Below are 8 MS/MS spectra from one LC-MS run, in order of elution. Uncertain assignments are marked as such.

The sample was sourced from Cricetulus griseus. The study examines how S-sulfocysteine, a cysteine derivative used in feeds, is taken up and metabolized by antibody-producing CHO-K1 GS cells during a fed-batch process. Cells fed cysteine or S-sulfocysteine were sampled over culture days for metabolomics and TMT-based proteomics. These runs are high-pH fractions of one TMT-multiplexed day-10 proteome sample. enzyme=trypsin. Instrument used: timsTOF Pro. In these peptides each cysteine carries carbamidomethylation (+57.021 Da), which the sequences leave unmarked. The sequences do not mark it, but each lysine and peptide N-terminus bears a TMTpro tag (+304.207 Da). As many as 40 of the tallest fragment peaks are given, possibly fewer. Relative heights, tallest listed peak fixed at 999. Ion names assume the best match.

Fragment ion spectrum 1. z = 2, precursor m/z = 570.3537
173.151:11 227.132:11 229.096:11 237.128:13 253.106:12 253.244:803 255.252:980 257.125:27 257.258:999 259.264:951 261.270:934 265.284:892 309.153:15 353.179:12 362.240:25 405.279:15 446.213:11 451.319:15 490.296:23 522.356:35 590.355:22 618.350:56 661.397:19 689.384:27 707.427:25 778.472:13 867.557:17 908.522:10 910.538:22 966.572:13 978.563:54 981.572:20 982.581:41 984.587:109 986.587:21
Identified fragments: y1 451.319; y2 522.356; y5 707.427; y6 778.472; b1 362.240; b3 490.296; b5 618.350; b6 689.384; a2 405.279; a5 590.355; a6 661.397
Match: GAGGAAK
Conf.: 90%
Close rivals: nothing close
Chemical formula: C37[13C]14H88N10[15N]4O14
Theoretical neutral mass: 1138.6956 Da
From protein: Nucleolar protein 1 (Nop2, G3GUM9)

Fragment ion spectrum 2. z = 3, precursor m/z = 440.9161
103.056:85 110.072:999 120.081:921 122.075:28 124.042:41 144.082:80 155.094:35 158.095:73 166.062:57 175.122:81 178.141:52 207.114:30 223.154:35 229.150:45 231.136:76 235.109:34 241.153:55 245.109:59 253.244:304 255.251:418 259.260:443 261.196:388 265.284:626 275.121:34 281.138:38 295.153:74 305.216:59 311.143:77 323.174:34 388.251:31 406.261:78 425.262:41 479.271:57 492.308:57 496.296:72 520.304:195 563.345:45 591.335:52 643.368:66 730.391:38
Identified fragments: y1 175.122; y3 425.262; y4 496.296; y5 643.368; y6 730.391; b1 406.261; b2 520.304; b3 591.335; y1-NH3 158.095; y2-NH3 295.153; y4-NH3 479.271; a2 492.308; a3 563.345; internal-SF-CO 207.114; internal-SF 235.109; Imm-H 110.072; Imm-F 120.081; whole tag 305.216
Match: TNASFAIHR
Conf.: 99%
Close rivals: nothing close
Chemical formula: C52[13C]7H94N16[15N]2O16
Theoretical neutral mass: 1319.7271 Da

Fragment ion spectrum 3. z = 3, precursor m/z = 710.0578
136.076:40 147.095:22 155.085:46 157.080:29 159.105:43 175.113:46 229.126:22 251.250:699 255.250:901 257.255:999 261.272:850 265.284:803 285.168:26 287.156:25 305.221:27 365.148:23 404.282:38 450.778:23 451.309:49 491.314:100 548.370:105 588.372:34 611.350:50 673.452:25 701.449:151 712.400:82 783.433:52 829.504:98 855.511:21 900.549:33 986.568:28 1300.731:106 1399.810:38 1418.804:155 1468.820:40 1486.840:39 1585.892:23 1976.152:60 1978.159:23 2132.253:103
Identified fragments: y2 611.350; y3 712.400; y4 783.433; b1 404.282; b2 491.314; b3 588.372; b4 701.449; b5 829.504; b6 900.549; a4 673.452
Match: VSPLQASSEAAATCK
Conf.: 90%
Close rivals: nothing close
Chemical formula: C78[13C]14H156N20[15N]4O30S
Theoretical neutral mass: 2127.1491 Da

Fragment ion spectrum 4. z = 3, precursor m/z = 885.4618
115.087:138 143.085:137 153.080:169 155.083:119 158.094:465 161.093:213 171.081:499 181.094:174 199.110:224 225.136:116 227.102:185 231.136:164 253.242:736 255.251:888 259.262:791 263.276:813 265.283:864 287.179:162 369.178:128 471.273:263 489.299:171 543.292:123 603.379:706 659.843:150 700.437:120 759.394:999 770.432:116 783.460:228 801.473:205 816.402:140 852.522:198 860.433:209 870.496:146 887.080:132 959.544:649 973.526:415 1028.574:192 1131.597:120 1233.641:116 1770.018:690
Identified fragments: y7 759.394; y8 860.433; y9 973.526; y11 1131.597; b3 603.379; b4 700.437; b5 801.473; b7 959.544; y1-NH3 158.094; b5-H2O 783.460; b6-H2O 870.496; b8-H2O 1028.574
Match: ANLPTSASTSTSTSALTPETLGSR
Conf.: 90%
Close rivals: nothing close
Chemical formula: C104[13C]7H189N29[15N]2O43
Theoretical neutral mass: 2653.3731 Da

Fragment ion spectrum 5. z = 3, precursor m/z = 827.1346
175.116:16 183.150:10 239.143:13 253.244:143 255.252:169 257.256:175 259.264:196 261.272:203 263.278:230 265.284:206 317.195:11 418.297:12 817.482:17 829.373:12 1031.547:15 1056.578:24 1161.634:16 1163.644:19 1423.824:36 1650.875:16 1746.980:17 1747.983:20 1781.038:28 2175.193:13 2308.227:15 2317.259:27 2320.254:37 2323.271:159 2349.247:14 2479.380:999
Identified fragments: y1 175.116; y9 1056.578; y12 1746.980; y15^2 1031.547; b1 418.297; b7 1423.824; b9^2 817.482; b10 1781.038; prec 2479.380; y12 isotope 1747.983
Match: ILSDEEKPLFGPLPCR
Conf.: 90%
Close rivals: nothing close
Chemical formula: C100[13C]14H185N23[15N]4O31S
Theoretical neutral mass: 2478.3802 Da
From protein: E3 ubiquitin-protein ligase (Ubr2, A0A9J7EYS2)

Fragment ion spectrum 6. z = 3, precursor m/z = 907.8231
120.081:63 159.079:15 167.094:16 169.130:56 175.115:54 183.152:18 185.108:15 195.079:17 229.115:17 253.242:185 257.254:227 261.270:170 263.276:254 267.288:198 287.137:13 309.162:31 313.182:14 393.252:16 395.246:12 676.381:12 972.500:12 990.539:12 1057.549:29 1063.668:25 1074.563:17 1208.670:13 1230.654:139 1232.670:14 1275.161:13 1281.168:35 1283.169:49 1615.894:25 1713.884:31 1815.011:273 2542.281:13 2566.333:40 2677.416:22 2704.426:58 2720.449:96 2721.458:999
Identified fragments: y5 676.381; y9 1074.563; y11 1230.654; y16 1713.884; y9-NH3 1057.549; b6-H2O 990.539; prec 2721.458; Imm-F 120.081
Match: NIFETVPVTADGVPVSDRPFTR
Conf.: 60%
Close rivals: nothing close

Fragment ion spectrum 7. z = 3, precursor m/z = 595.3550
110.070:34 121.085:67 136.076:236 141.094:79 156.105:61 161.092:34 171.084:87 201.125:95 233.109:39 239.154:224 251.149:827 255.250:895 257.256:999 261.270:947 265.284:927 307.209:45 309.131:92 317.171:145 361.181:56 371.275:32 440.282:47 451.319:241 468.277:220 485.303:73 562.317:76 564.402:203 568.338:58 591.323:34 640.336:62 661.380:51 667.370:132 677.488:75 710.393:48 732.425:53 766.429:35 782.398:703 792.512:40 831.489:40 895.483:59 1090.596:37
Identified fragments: y1 451.319; y2 564.402
Match: LGNTTVICGIK
Conf.: 55%
Close rivals: nothing close

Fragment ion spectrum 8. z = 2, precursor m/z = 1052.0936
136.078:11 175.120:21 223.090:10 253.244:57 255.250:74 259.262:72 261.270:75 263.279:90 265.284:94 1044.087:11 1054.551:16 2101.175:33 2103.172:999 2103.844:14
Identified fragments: y1 175.120; prec 2103.172
Match: IVEGVSQPIWLVSDTR
Conf.: 60%
Close rivals: nothing close